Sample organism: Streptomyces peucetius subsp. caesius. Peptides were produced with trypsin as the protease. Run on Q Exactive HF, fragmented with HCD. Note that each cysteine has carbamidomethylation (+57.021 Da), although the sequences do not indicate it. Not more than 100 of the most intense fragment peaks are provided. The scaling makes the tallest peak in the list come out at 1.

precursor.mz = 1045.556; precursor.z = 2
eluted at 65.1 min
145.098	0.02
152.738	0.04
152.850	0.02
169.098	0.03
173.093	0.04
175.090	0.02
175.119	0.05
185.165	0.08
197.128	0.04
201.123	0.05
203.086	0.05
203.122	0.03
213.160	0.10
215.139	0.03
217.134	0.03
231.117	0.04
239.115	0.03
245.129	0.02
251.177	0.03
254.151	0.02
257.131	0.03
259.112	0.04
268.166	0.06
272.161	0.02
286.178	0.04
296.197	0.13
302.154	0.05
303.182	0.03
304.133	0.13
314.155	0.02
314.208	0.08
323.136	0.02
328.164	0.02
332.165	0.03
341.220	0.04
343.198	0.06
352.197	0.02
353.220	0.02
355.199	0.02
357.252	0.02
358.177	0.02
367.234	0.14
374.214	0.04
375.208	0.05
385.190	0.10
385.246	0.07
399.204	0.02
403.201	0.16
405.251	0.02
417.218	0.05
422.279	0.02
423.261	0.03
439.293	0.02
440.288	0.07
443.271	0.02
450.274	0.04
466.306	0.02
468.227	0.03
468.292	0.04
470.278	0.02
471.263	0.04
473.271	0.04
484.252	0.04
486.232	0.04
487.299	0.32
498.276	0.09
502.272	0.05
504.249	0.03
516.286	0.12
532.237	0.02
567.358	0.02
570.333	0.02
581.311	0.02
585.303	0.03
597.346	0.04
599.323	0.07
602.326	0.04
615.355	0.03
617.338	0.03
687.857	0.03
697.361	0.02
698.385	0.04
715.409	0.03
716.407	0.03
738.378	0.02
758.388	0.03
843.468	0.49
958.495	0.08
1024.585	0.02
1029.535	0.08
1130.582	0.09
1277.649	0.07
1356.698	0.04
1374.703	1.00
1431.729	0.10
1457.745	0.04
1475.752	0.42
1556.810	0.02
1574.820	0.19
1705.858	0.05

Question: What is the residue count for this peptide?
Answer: 21 residues in total.

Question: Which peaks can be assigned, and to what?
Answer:
175.12,y1 +R
303.18,y3 +GA
374.21,y4 +A
487.30,y5 +L
602.33,y6 +D
715.41,y7 +L
843.47,y9 +GA
958.50,y10 +D
1029.54,y11 +A
1130.58,y12 +T
1277.65,y13 +F
1374.70,y14 +P
687.86,y14^2
1475.75,y15 +T
738.38,y15^2
1574.82,y16 +V
1705.86,y17 +M
213.16,b2 +VL
314.21,b3 +T
385.25,b4 +A
516.29,b5 +M
615.36,b6 +V
716.41,b7 +T
585.30,y6-NH3
1356.70,y14-H2O
1457.75,y15-H2O
1556.81,y16-H2O
296.20,b3-H2O
367.23,b4-H2O
498.28,b5-H2O
597.35,b6-H2O
698.39,b7-H2O
185.17,a2
357.25,a4
145.10,int. TA-CO
173.09,int. TA
175.09,int. AM-CO
197.13,int. LT-H2O
201.12,int. VT
203.09,int. AM
203.12,int. MV-CO
215.14,int. LT
217.13,int. PF-CO
231.12,int. MV
245.13,int. PF
268.17,int. LTA-H2O
286.18,int. LTA
302.15,int. AMV
304.13,int. TAM
314.16,int. MVT-H2O
332.17,int. MVT
403.20,int. TAMV
417.22,int. LTAM
532.24,int. PFTAD

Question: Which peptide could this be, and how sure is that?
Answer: VLTAMVTPFTADGALDLAGAR
Confidence: secure

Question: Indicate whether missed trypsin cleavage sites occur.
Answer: None were missed.

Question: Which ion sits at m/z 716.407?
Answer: m/z 716.407: b7, the first 7 residues (VLTAMVT), charge 1+.

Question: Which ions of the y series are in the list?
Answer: y1, y3, y4, y5, y6, y7, y9, y10, y11, y12, y13, y14, y15, y16 and y17.